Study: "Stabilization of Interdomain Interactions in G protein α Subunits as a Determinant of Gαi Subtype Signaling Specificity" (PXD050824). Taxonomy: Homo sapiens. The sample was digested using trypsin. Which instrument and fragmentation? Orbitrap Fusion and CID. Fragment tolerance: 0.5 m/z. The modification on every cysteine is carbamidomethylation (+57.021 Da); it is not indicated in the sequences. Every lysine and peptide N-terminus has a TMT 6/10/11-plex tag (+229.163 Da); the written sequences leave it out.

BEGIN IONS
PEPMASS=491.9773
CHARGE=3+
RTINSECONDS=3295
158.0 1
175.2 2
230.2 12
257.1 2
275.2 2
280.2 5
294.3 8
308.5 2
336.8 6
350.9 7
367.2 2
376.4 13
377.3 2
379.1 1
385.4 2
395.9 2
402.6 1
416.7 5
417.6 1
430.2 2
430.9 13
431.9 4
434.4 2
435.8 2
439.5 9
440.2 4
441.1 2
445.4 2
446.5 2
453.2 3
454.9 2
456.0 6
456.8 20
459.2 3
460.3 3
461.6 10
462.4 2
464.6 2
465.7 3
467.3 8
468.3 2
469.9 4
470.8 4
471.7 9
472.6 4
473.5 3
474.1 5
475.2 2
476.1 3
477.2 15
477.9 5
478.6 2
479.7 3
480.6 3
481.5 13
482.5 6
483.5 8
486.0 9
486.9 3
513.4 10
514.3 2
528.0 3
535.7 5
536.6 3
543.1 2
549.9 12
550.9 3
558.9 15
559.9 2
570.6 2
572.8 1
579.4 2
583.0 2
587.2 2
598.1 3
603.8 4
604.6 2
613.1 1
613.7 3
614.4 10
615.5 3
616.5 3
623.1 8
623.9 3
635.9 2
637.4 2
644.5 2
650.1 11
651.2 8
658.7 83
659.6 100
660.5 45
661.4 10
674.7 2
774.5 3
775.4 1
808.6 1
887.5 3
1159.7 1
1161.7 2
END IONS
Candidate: TQQLLERK
Estimated confidence: 0.90
Formula: C59[13C]8H118N16[15N]2O18
Mass error: +1.4 ppm
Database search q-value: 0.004
Protein match: Large ribosomal subunit protein mL38 (MRPL38, Q96DV4)
Protein positions: 100-107
Protein's organism: Homo sapiens
Neutral mass: 1472.910 Da
Order not fixed by the main ion series: T1-Q2, L5-E6
Fragment ions: y_1 = 376.4, b_7^2 = 549.9, b_2^2 = 230.2, b_6^2 = 471.7, prec-H2O^3 = 486.0, y_5 = 887.5, b_2 = 459.2, y_4 = 774.5, b_3 = 587.2, y_1 M+1 = 377.3, y_4 M+1 = 775.4